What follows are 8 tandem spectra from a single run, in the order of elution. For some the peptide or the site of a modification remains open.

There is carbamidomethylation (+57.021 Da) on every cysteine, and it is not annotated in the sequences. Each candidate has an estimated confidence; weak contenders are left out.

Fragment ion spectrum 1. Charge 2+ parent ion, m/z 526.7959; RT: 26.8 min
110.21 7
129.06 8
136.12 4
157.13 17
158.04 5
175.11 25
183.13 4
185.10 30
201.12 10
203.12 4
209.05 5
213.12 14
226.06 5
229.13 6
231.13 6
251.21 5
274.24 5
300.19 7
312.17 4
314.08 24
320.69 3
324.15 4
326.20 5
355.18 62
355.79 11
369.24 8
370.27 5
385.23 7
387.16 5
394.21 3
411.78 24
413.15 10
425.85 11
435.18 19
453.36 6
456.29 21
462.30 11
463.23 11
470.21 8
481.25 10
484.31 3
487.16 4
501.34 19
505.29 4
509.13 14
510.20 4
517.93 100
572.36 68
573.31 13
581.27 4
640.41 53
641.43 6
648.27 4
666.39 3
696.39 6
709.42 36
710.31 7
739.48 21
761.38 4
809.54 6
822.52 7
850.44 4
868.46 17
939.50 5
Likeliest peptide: ETLHANIVR, 99%
Fragment ions:
517.93 → precursor-H2O 2+
572.36 → y5
355.18 → y6 2+
709.42 → y6
175.11 → y1
411.78 → y7 2+
501.34 → y4
157.13 → y1-H2O
213.12 → b2-H2O
573.31 → y5 13C
462.30 → y8 2+
481.25 → b4
369.24 → y3-H2O
110.21 → imm H
710.31 → y6 13C
822.52 → y7
231.13 → b2
251.21 → y4 2+
326.20 → b3-H2O
274.24 → y2
387.16 → y3
761.38 → b7-H2O
648.27 → b6-H2O
203.12 → a2
850.44 → a8
484.31 → y4-NH3
666.39 → b6

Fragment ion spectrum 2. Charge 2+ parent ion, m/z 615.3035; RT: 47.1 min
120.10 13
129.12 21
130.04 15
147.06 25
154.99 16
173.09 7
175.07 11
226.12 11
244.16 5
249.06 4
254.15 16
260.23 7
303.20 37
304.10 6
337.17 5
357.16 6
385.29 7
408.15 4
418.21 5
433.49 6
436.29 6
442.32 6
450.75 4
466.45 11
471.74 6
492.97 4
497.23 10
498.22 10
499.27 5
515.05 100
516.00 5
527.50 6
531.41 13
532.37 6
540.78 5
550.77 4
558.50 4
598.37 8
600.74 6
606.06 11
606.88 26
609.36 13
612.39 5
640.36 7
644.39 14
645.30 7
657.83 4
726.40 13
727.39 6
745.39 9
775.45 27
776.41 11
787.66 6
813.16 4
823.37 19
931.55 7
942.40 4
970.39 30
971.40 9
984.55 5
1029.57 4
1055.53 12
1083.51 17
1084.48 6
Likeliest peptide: none found

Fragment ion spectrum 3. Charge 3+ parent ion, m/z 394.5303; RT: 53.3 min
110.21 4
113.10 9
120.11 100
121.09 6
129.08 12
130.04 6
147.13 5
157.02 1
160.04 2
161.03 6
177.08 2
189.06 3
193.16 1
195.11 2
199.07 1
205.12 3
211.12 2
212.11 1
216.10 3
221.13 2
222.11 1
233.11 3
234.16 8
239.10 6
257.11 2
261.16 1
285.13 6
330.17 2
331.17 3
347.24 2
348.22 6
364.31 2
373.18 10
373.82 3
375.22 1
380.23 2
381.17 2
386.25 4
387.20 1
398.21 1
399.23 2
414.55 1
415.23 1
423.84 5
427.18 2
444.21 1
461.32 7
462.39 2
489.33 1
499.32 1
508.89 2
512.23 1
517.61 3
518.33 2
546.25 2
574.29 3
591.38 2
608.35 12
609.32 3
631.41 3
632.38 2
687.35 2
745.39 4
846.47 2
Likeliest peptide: FGMTHFLNSK, 99%
Fragment ions:
120.11 → imm F
608.35 → y5
129.08 → y1-H2O
373.18 → y6 2+
234.16 → y2
461.32 → y4
348.22 → y3
147.13 → y1
423.84 → y7 2+
110.21 → imm H
745.39 → y6
216.10 → y2-H2O
574.29 → b5
609.32 → y5 13C
205.12 → b2
331.17 → y3-NH3
846.47 → y7
177.08 → a2
462.39 → y4 13C

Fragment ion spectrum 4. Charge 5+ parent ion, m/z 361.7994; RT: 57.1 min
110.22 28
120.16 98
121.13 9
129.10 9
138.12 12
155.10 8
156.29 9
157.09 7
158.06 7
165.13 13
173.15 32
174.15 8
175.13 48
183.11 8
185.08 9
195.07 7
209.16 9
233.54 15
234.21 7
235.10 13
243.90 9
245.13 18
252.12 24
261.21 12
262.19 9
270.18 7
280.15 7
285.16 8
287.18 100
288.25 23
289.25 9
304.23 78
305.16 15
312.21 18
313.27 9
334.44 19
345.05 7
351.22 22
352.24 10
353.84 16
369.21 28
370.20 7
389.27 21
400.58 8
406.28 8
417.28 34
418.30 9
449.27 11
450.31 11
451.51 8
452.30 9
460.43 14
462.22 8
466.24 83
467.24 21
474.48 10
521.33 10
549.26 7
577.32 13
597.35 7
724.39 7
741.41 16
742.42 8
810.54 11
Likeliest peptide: FRLPTVNHVFQPGHR, 85%
Fragment ions:
287.18 → b2-NH3
120.16 → imm F
466.24 → y4
304.23 → b2
175.13 → y1
417.28 → b3
369.21 → y3
110.22 → imm H
351.22 → y3-H2O
467.24 → y4 13C
389.27 → a3
312.21 → y2
741.41 → y6
577.32 → y5-NH3
449.27 → y4-NH3
185.08 → y3 2+
209.16 → b3 2+
418.30 → b3 13C
742.42 → y6 13C
724.39 → y6-NH3
370.20 → y3 13C

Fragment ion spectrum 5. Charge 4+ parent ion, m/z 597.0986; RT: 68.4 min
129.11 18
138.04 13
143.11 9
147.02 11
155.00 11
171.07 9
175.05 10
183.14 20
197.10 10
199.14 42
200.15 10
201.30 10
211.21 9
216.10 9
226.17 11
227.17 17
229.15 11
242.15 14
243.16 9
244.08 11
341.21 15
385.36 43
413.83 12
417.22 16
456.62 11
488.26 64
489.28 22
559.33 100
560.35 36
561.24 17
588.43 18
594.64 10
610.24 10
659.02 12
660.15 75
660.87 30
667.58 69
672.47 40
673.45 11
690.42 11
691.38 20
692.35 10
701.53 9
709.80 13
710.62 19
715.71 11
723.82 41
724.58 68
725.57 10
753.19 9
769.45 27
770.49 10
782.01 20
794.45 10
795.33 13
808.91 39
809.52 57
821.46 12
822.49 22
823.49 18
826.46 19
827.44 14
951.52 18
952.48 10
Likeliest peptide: IKHNLKGSLEVGGLLGPLAAQNR, 99%
Fragment ions:
559.33 → y5
667.58 → b13 2+
488.26 → y4
385.36 → y7 2+
723.82 → b14 2+
672.47 → y6
808.91 → b16 2+
560.35 → y5 13C
769.45 → y7
489.28 → y4 13C
826.46 → y8
417.22 → y3
242.15 → b2
413.83 → y8 2+
673.45 → y6 13C
770.49 → y7 13C
175.05 → y1

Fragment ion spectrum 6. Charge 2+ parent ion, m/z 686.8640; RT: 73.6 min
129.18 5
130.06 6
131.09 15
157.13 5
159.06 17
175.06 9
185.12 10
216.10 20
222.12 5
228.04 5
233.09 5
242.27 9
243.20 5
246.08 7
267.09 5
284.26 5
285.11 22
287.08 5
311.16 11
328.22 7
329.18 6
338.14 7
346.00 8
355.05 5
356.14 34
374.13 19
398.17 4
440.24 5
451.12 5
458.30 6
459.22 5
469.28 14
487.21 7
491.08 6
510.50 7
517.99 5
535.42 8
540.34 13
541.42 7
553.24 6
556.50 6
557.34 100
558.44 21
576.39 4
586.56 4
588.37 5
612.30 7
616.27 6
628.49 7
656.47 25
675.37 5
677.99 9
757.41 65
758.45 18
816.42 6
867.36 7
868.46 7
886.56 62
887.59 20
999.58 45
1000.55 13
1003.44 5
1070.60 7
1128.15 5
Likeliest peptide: SASGALETVPWVR, 99%
Fragment ions:
557.34 → y4
757.41 → y6
886.56 → y7
999.58 → y8
356.14 → b5-H2O
656.47 → y5
285.11 → b4-H2O
558.44 → y4 13C
887.59 → y7 13C
374.13 → b5
758.45 → y6 13C
131.09 → a2
469.28 → b6-H2O
540.34 → y4-NH3
1000.55 → y8 13C
175.06 → y1
677.99 → precursor-H2O 2+
1070.60 → y9
246.08 → b3
487.21 → b6
616.27 → b7
816.42 → b9
157.13 → y1-H2O
228.04 → b3-H2O

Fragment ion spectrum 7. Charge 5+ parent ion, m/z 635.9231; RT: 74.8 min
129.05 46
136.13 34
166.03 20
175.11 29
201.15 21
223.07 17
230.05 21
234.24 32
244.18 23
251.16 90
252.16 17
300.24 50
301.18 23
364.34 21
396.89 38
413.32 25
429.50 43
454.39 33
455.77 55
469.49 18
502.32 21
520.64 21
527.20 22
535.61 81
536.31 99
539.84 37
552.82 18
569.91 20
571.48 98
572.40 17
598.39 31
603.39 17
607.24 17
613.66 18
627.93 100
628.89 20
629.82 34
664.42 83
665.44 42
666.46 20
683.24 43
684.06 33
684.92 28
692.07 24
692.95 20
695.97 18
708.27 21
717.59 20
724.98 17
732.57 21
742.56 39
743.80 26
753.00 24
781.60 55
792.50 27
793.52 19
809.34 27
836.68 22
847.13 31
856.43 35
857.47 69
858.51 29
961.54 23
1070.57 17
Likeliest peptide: SPVSEADRTQALETPGFGKVFTDHM[+15.9949]VLAR, 30%
Fragment ions:
536.31 → b10 2+
571.48 → b6
857.47 → y7
429.50 → y7 2+
742.56 → y6
598.39 → y16 3+
858.51 → y7 13C
175.11 → y1
230.05 → y4 2+
572.40 → b6 13C

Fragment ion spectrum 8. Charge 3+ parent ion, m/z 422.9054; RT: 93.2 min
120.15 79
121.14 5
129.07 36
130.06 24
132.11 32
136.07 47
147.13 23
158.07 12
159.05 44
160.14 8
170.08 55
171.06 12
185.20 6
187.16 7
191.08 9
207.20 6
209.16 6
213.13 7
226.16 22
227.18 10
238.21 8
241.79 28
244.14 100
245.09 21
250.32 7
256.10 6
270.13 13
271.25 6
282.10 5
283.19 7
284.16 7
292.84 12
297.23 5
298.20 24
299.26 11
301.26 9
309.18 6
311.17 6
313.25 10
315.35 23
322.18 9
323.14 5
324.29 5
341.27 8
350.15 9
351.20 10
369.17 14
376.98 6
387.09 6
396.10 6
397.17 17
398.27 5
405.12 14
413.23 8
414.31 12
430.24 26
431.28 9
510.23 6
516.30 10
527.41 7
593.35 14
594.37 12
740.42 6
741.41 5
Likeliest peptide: WKVLFYWPK, 95%
Fragment ions:
244.14 → y2
120.15 → imm F
136.07 → imm Y
159.05 → imm W
129.07 → y1-H2O
430.24 → y3
298.20 → b2-NH3
315.35 → b2
147.13 → y1
226.16 → y2-H2O
593.35 → y4
158.07 → b2 2+
414.31 → b3
431.28 → y3 13C
413.23 → y3-NH3
527.41 → b4
740.42 → y5

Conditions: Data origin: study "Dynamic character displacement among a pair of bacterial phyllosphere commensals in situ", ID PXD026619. Organisms in this study: Rhizobium sp. Leaf68 and Sphingomonas sp. Leaf257. The enzyme used for digestion was trypsin. Instrument: Orbitrap Fusion, HCD. Fragments were measured at unit resolution, so match them within 0.5 m/z.